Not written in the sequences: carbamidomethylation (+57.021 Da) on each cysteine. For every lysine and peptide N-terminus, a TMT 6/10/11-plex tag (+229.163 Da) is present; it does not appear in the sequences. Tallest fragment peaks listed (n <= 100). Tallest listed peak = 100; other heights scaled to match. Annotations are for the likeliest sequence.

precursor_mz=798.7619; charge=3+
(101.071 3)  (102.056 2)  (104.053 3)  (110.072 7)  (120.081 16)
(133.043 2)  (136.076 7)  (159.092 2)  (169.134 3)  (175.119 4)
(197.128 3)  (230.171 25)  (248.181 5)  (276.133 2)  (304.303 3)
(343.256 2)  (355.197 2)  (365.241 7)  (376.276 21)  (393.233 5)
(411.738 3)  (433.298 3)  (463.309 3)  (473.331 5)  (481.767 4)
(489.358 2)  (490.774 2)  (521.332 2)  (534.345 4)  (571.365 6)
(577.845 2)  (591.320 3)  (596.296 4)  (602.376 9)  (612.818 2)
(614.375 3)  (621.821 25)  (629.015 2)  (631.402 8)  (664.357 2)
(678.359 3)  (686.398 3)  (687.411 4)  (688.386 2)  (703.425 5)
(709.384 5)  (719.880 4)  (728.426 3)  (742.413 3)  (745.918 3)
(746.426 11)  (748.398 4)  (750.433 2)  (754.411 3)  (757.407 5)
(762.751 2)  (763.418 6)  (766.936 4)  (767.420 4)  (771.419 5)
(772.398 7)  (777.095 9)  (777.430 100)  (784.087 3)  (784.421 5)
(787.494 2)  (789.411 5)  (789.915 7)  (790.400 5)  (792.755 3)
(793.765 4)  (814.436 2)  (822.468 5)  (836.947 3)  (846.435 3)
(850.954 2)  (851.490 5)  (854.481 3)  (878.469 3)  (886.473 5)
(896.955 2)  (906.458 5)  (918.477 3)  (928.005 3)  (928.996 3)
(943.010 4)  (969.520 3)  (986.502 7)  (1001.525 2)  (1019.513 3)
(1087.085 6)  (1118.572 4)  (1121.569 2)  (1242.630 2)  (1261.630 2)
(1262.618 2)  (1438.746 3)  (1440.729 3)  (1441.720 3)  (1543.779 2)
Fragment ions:
376.276: y1 +K
602.376: y3 +PE
703.425: y4 +T
1543.779: y11
772.398: y11^2
878.469: y13^2 +LV
928.005: y14^2 +V
1001.525: y15^2 +M[+15.9949]
393.233: b1 +Y
851.490: b5
686.398: y4-NH3
969.520: y15-CH4SO^2
787.494: b5-CH4SO
365.241: a1
777.430: prec-CH4SO^3
792.755: prec-H2O^3
101.071: Q immonium
102.056: E immonium
104.053: M immonium
136.076: Y immonium
230.171: cleaved tag
Rank 1: YM[+15.9949]VLVPSQLYTETPEK with a sodium ion in place of a proton (+21.982 Da); the site is not settled, 90%
Measured neutral mass: 2393.264 Da

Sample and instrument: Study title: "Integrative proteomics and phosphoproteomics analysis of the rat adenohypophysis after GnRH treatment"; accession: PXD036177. The sample is from Rattus norvegicus. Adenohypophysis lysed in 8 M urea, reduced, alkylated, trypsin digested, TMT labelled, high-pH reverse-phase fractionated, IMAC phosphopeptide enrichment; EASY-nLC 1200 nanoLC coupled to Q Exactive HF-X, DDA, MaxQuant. The sample: material: adenohypophysis; multiplexed conditions: negative control and GnRH (gonadorelin) treated. Digestion: trypsin. Fragmentation method: HCD.